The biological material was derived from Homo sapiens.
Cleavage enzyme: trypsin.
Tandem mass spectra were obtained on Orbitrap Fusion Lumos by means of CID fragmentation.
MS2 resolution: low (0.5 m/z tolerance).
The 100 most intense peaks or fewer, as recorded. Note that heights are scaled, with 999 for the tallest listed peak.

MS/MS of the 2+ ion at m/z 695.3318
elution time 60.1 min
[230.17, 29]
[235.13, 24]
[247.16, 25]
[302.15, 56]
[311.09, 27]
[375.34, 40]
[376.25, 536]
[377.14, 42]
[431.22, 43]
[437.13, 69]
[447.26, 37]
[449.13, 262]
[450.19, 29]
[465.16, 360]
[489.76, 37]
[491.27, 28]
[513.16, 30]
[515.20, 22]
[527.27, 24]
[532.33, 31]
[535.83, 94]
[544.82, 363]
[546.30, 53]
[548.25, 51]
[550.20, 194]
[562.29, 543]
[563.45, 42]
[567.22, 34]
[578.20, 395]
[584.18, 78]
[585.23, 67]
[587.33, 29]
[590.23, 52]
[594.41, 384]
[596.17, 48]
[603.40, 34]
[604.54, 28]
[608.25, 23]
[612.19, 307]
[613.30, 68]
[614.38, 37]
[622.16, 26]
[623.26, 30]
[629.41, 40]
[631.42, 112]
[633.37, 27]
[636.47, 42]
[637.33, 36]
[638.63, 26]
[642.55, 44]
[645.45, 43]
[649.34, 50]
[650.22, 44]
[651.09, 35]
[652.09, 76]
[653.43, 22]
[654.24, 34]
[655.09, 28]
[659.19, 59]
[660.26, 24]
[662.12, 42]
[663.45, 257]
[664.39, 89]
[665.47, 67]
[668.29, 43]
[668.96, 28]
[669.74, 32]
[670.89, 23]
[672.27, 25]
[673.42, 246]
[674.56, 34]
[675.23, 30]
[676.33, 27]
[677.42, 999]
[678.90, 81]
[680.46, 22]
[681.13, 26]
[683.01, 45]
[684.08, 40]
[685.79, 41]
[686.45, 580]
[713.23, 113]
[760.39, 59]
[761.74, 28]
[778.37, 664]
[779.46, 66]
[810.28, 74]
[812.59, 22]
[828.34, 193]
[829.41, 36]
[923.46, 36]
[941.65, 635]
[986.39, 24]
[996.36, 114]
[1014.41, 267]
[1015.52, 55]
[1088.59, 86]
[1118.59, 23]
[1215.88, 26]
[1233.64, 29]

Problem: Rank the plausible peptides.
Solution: SDVM[+15.9949]YTDWK[+229.1629]
Assignment confidence: 99%

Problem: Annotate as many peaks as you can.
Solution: y(3) (677.42), y(4) (778.37), y(5) (941.65), prec-18^2 (686.45), y(2) (562.29), y(1) (376.25), y(7)^2 (594.41), y(6)^2 (544.82), b(5) (612.19), b(8) (1014.41), b(4) (449.13), b(7) (828.34), b(8)-18 (996.36), b(6) (713.23), y(6)-18^2 (535.83), y(6) (1088.59), b(7)-18 (810.28), b(5)+i (613.30), y(4)+i (779.46), y(4)-18 (760.39), b(3) (302.15), b(8)+i (1015.52), b(4)-18 (431.22), y(1)+i (377.14), y(2)+i (563.45), y(5)-18 (923.46), b(7)+i (829.41), b(4)+i (450.19), a(8) (986.39)

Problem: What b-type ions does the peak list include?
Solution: b3, b4, b5, b6, b7 and b8.

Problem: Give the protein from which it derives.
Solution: Alpha-1-acid glycoprotein 2 (ORM2, P19652), residues 171 to 179.

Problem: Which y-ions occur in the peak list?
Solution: y1, y2, y3, y4, y5, y6 and y7.

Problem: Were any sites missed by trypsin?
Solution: No missed sites.